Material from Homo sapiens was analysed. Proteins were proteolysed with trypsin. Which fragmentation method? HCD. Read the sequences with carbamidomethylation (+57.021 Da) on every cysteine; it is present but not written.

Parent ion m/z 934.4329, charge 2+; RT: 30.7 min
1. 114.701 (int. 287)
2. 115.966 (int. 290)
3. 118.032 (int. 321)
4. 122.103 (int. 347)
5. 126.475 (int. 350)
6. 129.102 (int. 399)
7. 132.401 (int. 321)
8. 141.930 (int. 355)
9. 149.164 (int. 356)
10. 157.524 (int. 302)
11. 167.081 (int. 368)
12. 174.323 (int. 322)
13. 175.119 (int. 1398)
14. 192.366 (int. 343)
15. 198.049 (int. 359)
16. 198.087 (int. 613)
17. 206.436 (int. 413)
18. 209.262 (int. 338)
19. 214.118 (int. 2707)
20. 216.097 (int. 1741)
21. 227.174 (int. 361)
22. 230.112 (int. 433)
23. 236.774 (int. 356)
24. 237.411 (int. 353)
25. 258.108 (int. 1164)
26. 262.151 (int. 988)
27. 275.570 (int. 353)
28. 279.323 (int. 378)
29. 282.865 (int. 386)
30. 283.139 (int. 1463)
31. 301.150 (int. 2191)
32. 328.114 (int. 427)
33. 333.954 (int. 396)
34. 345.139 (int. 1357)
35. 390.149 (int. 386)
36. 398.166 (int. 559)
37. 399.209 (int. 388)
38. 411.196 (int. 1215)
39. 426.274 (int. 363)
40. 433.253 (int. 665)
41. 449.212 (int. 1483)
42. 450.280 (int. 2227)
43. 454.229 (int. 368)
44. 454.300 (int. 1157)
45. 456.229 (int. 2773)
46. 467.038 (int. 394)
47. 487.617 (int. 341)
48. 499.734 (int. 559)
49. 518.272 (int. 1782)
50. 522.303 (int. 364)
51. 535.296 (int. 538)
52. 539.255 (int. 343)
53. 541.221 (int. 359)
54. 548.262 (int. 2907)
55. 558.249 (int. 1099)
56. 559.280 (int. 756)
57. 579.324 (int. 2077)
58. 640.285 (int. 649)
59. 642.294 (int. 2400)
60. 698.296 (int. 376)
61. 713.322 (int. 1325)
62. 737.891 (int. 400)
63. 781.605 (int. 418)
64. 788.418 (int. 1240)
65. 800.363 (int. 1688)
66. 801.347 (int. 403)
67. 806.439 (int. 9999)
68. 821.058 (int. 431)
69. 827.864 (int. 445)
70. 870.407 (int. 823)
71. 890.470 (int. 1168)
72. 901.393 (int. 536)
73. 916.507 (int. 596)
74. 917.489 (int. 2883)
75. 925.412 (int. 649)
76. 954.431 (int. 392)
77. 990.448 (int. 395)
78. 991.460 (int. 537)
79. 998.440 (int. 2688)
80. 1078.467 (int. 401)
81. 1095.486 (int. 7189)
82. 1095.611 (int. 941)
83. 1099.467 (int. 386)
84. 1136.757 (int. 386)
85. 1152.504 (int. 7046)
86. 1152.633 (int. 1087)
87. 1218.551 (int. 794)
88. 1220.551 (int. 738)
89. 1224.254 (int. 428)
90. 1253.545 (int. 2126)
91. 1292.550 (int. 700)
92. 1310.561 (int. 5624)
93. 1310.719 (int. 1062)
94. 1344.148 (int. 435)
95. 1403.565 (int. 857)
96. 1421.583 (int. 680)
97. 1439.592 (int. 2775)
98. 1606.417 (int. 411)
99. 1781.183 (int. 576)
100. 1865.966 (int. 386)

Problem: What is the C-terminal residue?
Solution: R, arginine.

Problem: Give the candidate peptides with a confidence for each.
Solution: [+43.0058]-GLSQEGTGPPTSAGEGHSR
Est. probability: 99%

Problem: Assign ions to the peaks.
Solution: [(175.12, "y1"), (262.15, "y2"), (399.21, "y3"), (456.23, "y4"), (642.29, "y6"), (800.36, "y8"), (499.73, "y10²⁺"), (548.26, "y11²⁺"), (827.86, "y17²⁺"), (214.12, "b2"), (301.15, "b3"), (558.25, "b5"), (539.26, "y11-H2O²⁺"), (283.14, "b3-H2O"), (411.20, "b4-H2O"), (541.22, "b5-NH3"), (198.09, "internal GTG-H2O"), (216.10, "internal GTG"), (258.11, "internal AGE"), (345.14, "internal SQE"), (454.23, "internal PPTSA")]

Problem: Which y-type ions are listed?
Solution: y1, y2, y3, y4, y6, y8, y10, y11 and y17.

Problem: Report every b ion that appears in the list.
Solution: b2, b3 and b5.